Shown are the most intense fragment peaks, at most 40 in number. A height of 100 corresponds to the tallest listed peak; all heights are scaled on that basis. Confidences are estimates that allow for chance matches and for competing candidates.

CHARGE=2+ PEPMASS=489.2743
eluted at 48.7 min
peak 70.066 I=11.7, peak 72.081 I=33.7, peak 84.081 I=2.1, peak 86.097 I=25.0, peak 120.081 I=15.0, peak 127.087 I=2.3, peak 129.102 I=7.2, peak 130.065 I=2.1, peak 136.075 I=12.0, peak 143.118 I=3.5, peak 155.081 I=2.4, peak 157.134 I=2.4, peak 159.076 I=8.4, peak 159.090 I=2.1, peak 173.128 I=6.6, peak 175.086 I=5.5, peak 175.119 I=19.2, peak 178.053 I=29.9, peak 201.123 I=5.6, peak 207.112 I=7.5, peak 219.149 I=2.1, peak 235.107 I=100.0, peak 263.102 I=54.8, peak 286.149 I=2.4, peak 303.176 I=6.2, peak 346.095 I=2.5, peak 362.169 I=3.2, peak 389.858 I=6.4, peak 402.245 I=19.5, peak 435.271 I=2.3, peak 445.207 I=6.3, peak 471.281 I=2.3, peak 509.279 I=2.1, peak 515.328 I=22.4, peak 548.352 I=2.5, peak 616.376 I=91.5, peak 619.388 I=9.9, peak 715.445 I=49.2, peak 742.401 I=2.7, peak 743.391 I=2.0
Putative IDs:
1) DFVTLVQR (0.99)
Mods: none | Elemental formula: C44H72N12O13 | Precursor error: -0.1 ppm | Bonds covered: 6 of 7 | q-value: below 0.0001 | From protein: Aminopeptidase N (RAM_34975, A0A9R0P384) | Residues: 590-597 | Taxon: Amycolatopsis mediterranei | Precursor neutral mass: 976.534 Da | Residues the ladder does not order: D1-F2
Ions assigned: y_1 +R at 175.119, y_2 +Q at 303.176, y_3 +V at 402.245, y_4 +L at 515.328, y_5 +T at 616.376, y_6 +V at 715.445, b_2 +DF at 263.102, b_3 +V at 362.169, y_2-17 at 286.149, b_4-18 at 445.207, a_2 at 235.107, internal VT-28 at 173.128, internal VT at 201.123, imm(V) at 72.081, imm(L/I) at 86.097, imm(F) at 120.081

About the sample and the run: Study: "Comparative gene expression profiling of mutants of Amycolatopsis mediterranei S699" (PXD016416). Sampled organism(s): Amycolatopsis mediterranei S699. Conditions of this sample: material: cells. Enzyme: trypsin. For these measurements the instrument was Q Exactive.